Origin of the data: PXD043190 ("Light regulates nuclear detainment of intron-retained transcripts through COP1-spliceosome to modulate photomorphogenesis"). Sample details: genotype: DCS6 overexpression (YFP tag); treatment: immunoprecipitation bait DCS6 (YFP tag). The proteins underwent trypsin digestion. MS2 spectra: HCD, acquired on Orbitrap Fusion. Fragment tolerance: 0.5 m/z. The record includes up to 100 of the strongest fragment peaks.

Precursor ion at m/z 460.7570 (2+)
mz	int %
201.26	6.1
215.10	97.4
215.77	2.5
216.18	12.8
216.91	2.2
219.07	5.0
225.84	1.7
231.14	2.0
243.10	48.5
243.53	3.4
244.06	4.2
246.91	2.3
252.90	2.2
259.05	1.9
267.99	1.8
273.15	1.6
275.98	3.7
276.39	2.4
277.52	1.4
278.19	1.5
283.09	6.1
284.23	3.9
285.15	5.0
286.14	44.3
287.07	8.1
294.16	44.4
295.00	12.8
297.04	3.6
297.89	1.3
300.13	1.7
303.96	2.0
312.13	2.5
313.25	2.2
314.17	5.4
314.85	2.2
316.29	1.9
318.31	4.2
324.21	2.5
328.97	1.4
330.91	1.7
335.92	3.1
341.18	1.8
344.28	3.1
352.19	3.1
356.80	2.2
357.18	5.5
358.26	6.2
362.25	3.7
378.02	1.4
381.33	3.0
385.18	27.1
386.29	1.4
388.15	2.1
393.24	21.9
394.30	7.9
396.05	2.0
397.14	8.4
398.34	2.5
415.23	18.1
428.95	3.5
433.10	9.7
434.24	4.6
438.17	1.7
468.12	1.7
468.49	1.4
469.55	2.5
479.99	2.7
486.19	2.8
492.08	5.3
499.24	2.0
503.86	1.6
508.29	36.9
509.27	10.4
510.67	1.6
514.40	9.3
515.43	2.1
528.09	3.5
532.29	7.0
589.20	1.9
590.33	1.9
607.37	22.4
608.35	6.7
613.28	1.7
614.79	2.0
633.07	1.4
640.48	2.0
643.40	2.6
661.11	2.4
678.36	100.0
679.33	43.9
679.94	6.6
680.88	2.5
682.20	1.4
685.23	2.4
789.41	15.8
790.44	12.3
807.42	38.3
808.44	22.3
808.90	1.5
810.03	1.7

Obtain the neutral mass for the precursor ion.
Multiplying (m/z − 1.00728) by 2 gives a neutral mass of 919.499 Da.

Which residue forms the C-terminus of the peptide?
Lysine, symbol K.

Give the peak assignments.
- 294.16: y2+ +FK
- 393.24: y3+ +V
- 508.29: y4+ +D
- 607.37: y5+ +V
- 678.36: y6+ +A
- 807.42: y7+ +E
- 243.10: b2+ +LE
- 314.17: b3+ +A
- 789.41: y7-H2O+
- 215.10: a2+
- 286.14: a3+
- 394.30: y3+ M+1
- 509.27: y4+ M+1
- 608.35: y5+ M+1
- 679.33: y6+ M+1
- 808.44: y7+ M+1

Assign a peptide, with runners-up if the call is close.
LEAVDVFK, 0.99

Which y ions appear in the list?
y2, y3, y4, y5, y6 and y7.